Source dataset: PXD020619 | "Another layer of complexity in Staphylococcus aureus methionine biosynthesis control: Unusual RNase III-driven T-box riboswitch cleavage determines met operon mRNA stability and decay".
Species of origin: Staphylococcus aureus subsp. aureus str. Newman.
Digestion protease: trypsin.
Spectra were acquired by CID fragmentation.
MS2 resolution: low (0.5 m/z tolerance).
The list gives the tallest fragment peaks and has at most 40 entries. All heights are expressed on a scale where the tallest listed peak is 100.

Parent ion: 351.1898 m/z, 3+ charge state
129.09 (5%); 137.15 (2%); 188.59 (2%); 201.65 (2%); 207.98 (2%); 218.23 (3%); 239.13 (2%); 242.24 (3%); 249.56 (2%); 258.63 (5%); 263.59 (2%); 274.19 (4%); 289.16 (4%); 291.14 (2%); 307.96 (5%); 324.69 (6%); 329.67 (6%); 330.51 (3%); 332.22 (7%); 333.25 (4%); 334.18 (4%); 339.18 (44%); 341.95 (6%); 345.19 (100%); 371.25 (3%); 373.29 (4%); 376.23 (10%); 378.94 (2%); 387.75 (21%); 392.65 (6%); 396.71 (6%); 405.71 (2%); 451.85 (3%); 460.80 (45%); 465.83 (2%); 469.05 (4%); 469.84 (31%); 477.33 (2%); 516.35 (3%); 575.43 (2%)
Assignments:
ion	m/z
y2 +NR	289.16
y3 +S	376.23
y4 +T	477.33
y4++	239.13
y8++	469.84
b2 +IK	242.24
b3 +E	371.25
b6++ +FGT	339.18
y8-H2O++	460.80
precursor-H2O+++	345.19
ID: IKEFGTSNR 99%
Mods: none
Molecular formula: C45H74N14O15
Precursor error: +1.7 ppm
Share of listed intensity explained: 66%
Backbone bonds with an ion: 6 of 8
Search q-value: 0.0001
Measured neutral mass: 1050.548 Da